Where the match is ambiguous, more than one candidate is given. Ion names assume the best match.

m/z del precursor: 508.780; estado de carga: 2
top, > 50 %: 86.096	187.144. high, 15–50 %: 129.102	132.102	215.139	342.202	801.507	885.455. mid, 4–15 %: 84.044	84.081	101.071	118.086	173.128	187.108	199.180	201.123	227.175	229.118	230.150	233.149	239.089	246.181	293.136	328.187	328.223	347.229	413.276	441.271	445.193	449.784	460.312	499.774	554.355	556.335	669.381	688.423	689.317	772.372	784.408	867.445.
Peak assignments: 132.102 is y1 +I, 233.149 is y2 +T, 227.175 is b2 +IL, 342.202 is b3 +D, 441.271 is b4 +V, 554.355 is b5 +I, 669.381 is b6 +D, 784.408 is b7 +D, 885.455 is b8 +T, 215.139 is y2-H2O, 445.193 is y4-H2O, 772.372 is y7-H2O, 867.445 is b8-H2O, 199.180 is a2, 413.276 is a4, 499.774 is prec-H2O 2+, 201.123 is int LD-CO, 229.118 is int LD, 328.187 is int LDV, 86.096 is L/I immonium
Putative peptide: ILDVIDDTI
Certainty: confident, 99%
Lower-ranked matches: none close
Calculated monoisotopic mass: 1015.5437 Da
Bonds covered: 7 of 8
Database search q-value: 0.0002
Species: Homo sapiens

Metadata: The biological source of the sample is Homo sapiens. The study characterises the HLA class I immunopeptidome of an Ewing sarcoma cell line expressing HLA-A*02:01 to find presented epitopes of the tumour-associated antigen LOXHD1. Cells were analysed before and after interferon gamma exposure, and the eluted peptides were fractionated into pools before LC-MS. Experimental condition: run type: fraction series; strain: SK-N-MC expressing HLA-A*02:01; material: cells; health: Ewing sarcoma; treatment: interferon gamma; dose: 100 IU/mL; time: 24 h; extract: HLA class I peptides (bb7.2 immunoprecipitation); fraction: 6. No digest: the peptides were measured without adding a protease. Fragmentation was carried out by HCD, with Orbitrap Fusion as the instrument.